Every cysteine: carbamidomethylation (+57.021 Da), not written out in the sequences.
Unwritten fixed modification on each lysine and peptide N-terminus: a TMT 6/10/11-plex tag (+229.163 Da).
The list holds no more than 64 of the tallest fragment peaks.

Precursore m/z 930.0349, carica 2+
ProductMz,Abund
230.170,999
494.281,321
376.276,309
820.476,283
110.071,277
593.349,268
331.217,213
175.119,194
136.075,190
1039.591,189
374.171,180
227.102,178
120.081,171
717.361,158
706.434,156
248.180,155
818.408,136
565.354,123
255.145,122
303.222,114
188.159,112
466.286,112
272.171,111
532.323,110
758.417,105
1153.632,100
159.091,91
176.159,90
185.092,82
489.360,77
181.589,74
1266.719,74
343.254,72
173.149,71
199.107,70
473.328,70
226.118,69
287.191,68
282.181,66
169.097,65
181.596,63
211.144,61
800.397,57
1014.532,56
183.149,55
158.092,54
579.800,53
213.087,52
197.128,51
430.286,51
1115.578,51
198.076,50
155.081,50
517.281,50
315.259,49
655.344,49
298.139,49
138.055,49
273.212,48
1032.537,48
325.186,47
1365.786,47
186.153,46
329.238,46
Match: TYVLNPLAPEFIPR, probability 0.99
Calculated monoisotopic mass: 1858.0556 Da | Intensity explained: 58% | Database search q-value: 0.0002 | Observed mass: 1858.055 Da
Fragment matches: 120.081 [imm(F)] | 136.075 [imm(Y)] | 158.092 [y1-NH3] | 175.119 [y1] | 230.170 [whole tag] | 255.145 [y2-NH3] | 272.171 [y2] | 282.181 [PLA internal] | 298.139 [APE internal] | 303.222 [a1] | 325.186 [LNP internal] | 331.217 [b1] | 374.171 [PEF internal] | 466.286 [a2] | 494.281 [b2] | 532.323 [y4] | 565.354 [a3] | 593.349 [b3] | 655.344 [PLAPEF internal] | 706.434 [b4] | 758.417 [y6] | 820.476 [b5] | 1039.591 [y9] | 1153.632 [y10] | 1266.719 [y11] | 1365.786 [y12]

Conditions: Organism of origin: Sus scrofa domesticus. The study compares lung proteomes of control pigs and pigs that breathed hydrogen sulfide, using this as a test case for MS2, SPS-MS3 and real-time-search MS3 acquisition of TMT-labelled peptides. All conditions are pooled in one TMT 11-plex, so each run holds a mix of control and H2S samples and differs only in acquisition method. Digested with trypsin. Instrument = Orbitrap Fusion Lumos; fragmentation = HCD.